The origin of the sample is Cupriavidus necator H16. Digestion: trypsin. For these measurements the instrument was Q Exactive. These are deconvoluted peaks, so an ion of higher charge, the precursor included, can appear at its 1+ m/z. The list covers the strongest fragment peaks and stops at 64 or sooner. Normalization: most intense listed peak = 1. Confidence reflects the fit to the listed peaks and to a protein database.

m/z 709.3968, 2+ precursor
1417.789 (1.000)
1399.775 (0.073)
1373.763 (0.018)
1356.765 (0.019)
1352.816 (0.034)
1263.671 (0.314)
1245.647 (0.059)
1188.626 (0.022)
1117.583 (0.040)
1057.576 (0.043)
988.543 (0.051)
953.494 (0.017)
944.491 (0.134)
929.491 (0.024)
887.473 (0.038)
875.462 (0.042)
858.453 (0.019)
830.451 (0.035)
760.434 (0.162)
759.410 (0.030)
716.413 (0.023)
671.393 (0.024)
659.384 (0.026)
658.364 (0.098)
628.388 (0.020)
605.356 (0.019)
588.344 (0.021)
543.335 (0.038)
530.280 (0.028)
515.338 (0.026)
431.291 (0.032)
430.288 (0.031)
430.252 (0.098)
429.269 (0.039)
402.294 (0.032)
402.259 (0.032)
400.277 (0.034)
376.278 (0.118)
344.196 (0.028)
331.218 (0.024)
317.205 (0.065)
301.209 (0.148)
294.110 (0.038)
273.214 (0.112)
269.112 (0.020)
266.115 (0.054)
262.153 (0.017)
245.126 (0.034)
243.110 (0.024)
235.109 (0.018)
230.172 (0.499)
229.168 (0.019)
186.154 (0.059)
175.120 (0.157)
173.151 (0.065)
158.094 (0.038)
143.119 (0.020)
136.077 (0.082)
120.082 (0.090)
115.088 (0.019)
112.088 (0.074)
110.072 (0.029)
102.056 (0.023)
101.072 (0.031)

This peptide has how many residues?
12 amino acid residues.

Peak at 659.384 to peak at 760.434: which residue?
Here the gap is 101.050, a match for threonine (T) with its residue mass of 101.048.

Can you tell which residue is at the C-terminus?
R, arginine.

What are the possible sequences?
{"[TMT6plex]-AEIDTAGGIVSR": "99%"}

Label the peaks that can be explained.
102.056 -> E immonium | 112.088 -> R-17 immonium | 158.094 -> y1-17 | 175.120 -> y1 | 230.172 -> cleaved tag | 245.126 -> y2-17 | 262.153 -> y2 | 273.214 -> a1 | 301.209 -> b1 | 344.196 -> y3-17 | 402.259 -> a2 | 430.252 -> b2 | 515.338 -> a3 | 543.335 -> b3 | 588.344 -> y6 | 658.364 -> b4 | 659.384 -> y7 | 759.410 -> b5 | 760.434 -> y8 | 830.451 -> b6 | 875.462 -> y9 | 887.473 -> b7 | 944.491 -> b8 | 988.543 -> y10 | 1057.576 -> b9 | 1117.583 -> y11 | 1417.789 -> prec

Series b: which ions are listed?
b1, b2, b3, b4, b5, b6, b7, b8 and b9.

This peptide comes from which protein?
Membrane protein insertase YidC (yidC, Q0K5C1), residues 94 to 105.

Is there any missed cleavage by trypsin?
Missed cleavages: none.